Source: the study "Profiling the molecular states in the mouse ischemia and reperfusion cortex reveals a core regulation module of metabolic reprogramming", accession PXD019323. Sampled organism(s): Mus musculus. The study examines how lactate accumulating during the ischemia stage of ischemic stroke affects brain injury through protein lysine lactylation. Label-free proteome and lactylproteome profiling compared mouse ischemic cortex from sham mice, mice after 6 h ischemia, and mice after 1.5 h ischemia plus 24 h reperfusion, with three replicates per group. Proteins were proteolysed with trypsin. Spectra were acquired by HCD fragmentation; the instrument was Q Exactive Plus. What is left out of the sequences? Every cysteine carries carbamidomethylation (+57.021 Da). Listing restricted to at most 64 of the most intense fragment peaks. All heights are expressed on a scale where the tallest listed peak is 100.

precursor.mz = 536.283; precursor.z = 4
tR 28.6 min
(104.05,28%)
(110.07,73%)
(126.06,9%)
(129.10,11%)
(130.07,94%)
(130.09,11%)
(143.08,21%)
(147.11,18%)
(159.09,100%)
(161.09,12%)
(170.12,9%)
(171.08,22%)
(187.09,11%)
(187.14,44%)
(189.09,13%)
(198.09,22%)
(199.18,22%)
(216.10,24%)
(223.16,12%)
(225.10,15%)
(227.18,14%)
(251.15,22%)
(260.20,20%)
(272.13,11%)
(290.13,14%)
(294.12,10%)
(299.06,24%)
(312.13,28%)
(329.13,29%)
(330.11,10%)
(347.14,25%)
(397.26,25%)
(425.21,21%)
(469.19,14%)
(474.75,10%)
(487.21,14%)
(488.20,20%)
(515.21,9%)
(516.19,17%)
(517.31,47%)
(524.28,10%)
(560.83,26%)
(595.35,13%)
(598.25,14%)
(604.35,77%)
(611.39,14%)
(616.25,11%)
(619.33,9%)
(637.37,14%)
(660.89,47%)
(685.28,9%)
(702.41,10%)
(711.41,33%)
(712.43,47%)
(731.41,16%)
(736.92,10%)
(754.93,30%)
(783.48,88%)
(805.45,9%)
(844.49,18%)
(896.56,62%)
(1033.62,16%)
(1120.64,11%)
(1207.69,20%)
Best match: QSMWTSTISSHLATK[hydroxyisobutyryl]HLK
Confidence: probable
Modified residues: hydroxyisobutyrylation on K15
Elemental formula: C94H152N26O29S
Intensity explained: 75%
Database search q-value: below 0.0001
Protein match: Dihydropteridine reductase (Qdpr, Q8BVI4)
Protein's organism: Mus musculus
Precursor neutral mass: 2141.103 Da
Stretches of unproven order: Q1-S2
What each peak is:
104.05: imm. M
110.07: imm. H
129.10: y1-H2O
130.09: y1-NH3
147.11: y1
159.09: imm. W
161.09: int. TS-CO
171.08: int. TS-H2O
189.09: int. TS
198.09: b2-H2O
216.10: b2
223.16: int. HL-CO
225.10: int. SH
251.15: int. HL
260.20: y2
272.13: int. TST-H2O
290.13: int. TST
294.12: int. SSH-H2O
312.13: int. SSH
329.13: b3-H2O
330.11: b3-NH3
347.14: b3
397.26: y3
425.21: int. ISSH
515.21: b4-H2O
516.19: b4-NH3
517.31: y8²⁺
524.28: int. ATK[hydroxyisobutyryl]H
560.83: y9²⁺
595.35: y10-H2O²⁺
604.35: y10²⁺
611.39: y4
616.25: b5-H2O
660.89: y11²⁺
702.41: y12-H2O²⁺
711.41: y12²⁺
712.43: y5
754.93: y13²⁺
783.48: y6
805.45: y14²⁺
896.56: y7
1033.62: y8
1120.64: y9
1207.69: y10